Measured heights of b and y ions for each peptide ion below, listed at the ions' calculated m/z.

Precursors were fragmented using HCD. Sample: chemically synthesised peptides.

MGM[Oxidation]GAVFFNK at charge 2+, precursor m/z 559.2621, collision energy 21
pico 782.42 intens. 999 = y7
pico 465.23 intens. 809 = y8 2+
pico 555.29 intens. 809 = y4
pico 986.48 intens. 549 = y9
pico 493.74 intens. 500 = y9 2+
pico 654.36 intens. 470 = y5
pico 563.23 intens. 410 = b6
pico 336.10 intens. 340 = b3
pico 408.22 intens. 330 = y3
pico 464.16 intens. 330 = b5
pico 261.16 intens. 290 = y2
pico 929.45 intens. 200 = y8
pico 189.07 intens. 170 = b2
pico 725.40 intens. 170 = y6
pico 710.30 intens. 150 = b7
pico 857.37 intens. 150 = b8
pico 147.11 intens. 110 = y1
pico 393.13 intens. 80 = b4
pico 971.41 intens. 80 = b9

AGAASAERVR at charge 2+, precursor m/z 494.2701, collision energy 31
pico 175.12 intens. 999 = y1
pico 200.10 intens. 470 = b3
pico 458.75 intens. 290 = y9 2+
pico 813.42 intens. 250 = b9
pico 129.07 intens. 240 = b2
pico 717.40 intens. 210 = y6
pico 430.24 intens. 200 = y8 2+
pico 394.72 intens. 180 = y7 2+
pico 714.35 intens. 180 = b8
pico 788.44 intens. 180 = y7
pico 271.14 intens. 140 = b4
pico 359.20 intens. 130 = y6 2+
pico 274.19 intens. 110 = y2
pico 358.17 intens. 70 = b5
pico 315.69 intens. 60 = y5 2+

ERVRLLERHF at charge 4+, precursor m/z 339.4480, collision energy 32
pico 351.55 intens. 999 = b8 3+
pico 526.82 intens. 970 = b8 2+
pico 166.09 intens. 927 = y1
pico 271.16 intens. 507 = b4 2+
pico 448.77 intens. 463 = b7 2+
pico 384.25 intens. 405 = b6 2+
pico 397.24 intens. 232 = b9 3+
pico 588.29 intens. 232 = y4
pico 286.15 intens. 174 = b2
pico 896.53 intens. 145 = b7
pico 357.21 intens. 130 = y8 3+
pico 303.15 intens. 116 = y2
pico 327.71 intens. 116 = b5 2+
pico 701.37 intens. 116 = y5
pico 351.19 intens. 101 = y5 2+
pico 459.25 intens. 101 = y3
pico 767.49 intens. 87 = b6
pico 535.32 intens. 72 = y8 2+
pico 230.13 intens. 58 = y3 2+
pico 324.19 intens. 43 = y7 3+
pico 541.32 intens. 43 = b4

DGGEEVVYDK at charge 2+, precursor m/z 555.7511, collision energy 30
pico 425.20 intens. 999 = y3
pico 524.27 intens. 779 = y4
pico 752.38 intens. 709 = y6
pico 623.34 intens. 509 = y5
pico 262.14 intens. 470 = y2
pico 173.06 intens. 420 = b2
pico 230.08 intens. 390 = b3
pico 938.45 intens. 330 = y8
pico 881.43 intens. 230 = y7
pico 147.11 intens. 190 = y1
pico 359.12 intens. 180 = b4
pico 488.16 intens. 170 = b5
pico 587.23 intens. 150 = b6
pico 686.30 intens. 40 = b7
pico 995.47 intens. 40 = y9
pico 312.17 intens. 20 = y5 2+

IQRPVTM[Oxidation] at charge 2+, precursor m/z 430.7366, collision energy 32
pico 166.05 intens. 999 = y1
pico 747.38 intens. 739 = y6
pico 619.32 intens. 569 = y5
pico 267.10 intens. 360 = y2
pico 594.37 intens. 330 = b5
pico 398.25 intens. 260 = b3
pico 695.42 intens. 170 = b6
pico 463.22 intens. 110 = y4
pico 242.15 intens. 80 = b2

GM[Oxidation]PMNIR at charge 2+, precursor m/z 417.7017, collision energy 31
pico 630.34 intens. 999 = y5
pico 315.67 intens. 170 = y5 2+
pico 205.06 intens. 110 = b2
pico 533.29 intens. 110 = y4
pico 175.12 intens. 90 = y1
pico 402.25 intens. 70 = y3
pico 288.20 intens. 40 = y2

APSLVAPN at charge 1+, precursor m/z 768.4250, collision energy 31
pico 468.28 intens. 999 = b5
pico 230.11 intens. 929 = y2
pico 539.32 intens. 799 = b6
pico 369.21 intens. 539 = b4
pico 301.15 intens. 529 = y3
pico 256.13 intens. 310 = b3
pico 169.10 intens. 190 = b2

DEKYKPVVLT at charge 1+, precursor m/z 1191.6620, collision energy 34
pico 536.24 intens. 999 = b4
pico 373.17 intens. 330 = b3
pico 664.33 intens. 270 = b5
pico 959.52 intens. 230 = b8
pico 656.43 intens. 220 = y6
pico 528.34 intens. 190 = y5
pico 1072.60 intens. 190 = b9
pico 860.45 intens. 150 = b7
pico 245.08 intens. 70 = b2
pico 761.38 intens. 50 = b6
pico 819.50 intens. 40 = y7
pico 233.15 intens. 20 = y2
pico 332.22 intens. 20 = y3
pico 947.59 intens. 20 = y8
pico 1076.64 intens. 20 = y9

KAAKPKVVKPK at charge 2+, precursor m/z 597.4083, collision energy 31
pico 244.17 intens. 999 = y2
pico 795.55 intens. 619 = y7
pico 950.65 intens. 589 = b9
pico 533.36 intens. 430 = y10 2+
pico 399.27 intens. 380 = b4
pico 822.56 intens. 290 = b8
pico 200.14 intens. 220 = b2
pico 271.18 intens. 170 = b3
pico 497.84 intens. 170 = y9 2+
pico 475.83 intens. 160 = b9 2+
pico 524.36 intens. 160 = b10 2+
pico 372.26 intens. 120 = y3
pico 723.49 intens. 110 = b7
pico 1065.71 intens. 110 = y10
pico 471.33 intens. 80 = y4
pico 147.11 intens. 50 = y1

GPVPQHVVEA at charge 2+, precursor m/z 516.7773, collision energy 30
pico 155.08 intens. 999 = b2
pico 779.40 intens. 799 = y7
pico 254.15 intens. 260 = b3
pico 814.46 intens. 200 = b8
pico 554.29 intens. 150 = y5
pico 878.47 intens. 120 = y8
pico 390.21 intens. 110 = y7 2+
pico 715.39 intens. 110 = b7
pico 358.20 intens. 90 = b7 2+
pico 219.10 intens. 80 = y2
pico 472.25 intens. 70 = b9 2+
pico 616.32 intens. 60 = b6
pico 407.73 intens. 50 = b8 2+
pico 488.27 intens. 40 = y9 2+
pico 682.35 intens. 40 = y6
pico 308.66 intens. 30 = b6 2+
pico 318.17 intens. 30 = y3
pico 943.50 intens. 30 = b9
pico 439.74 intens. 20 = y8 2+